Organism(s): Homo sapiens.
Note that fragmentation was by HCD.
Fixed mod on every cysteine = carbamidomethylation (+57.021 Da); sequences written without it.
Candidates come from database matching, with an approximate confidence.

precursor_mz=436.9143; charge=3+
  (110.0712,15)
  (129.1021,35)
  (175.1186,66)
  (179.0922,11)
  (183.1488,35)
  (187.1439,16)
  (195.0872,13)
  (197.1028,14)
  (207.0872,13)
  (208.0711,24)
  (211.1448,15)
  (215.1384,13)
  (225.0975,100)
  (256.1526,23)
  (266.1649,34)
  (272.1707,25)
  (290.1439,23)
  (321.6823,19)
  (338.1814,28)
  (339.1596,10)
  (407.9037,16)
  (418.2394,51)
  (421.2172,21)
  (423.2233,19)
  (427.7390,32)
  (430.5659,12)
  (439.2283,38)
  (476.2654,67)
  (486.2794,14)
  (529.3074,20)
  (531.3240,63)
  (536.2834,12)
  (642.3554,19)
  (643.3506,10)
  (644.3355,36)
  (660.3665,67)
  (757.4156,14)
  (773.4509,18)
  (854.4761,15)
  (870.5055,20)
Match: SHLTPLELKN(+0.98)R (prob. 99%)
Backbone bonds with an ion: 10 of 10
Residues the ladder does not order: none
Fragment annotation:
225.10 → b2
660.37 → y5
175.12 → y1
531.32 → y4
418.24 → y3
439.23 → b4
183.15 → internal PL-28
266.16 → y4^2+
338.18 → b3
290.14 → y2
421.22 → b4-18
870.51 → y7
321.68 → y5-18^2+
642.36 → y5-18
773.45 → y6
187.14 → internal LT-28
407.90 → y10^3+
110.07 → imm H
211.14 → internal PL
486.28 → y8^2+
197.10 → a2
215.14 → internal LT
207.09 → b2-18
536.28 → b5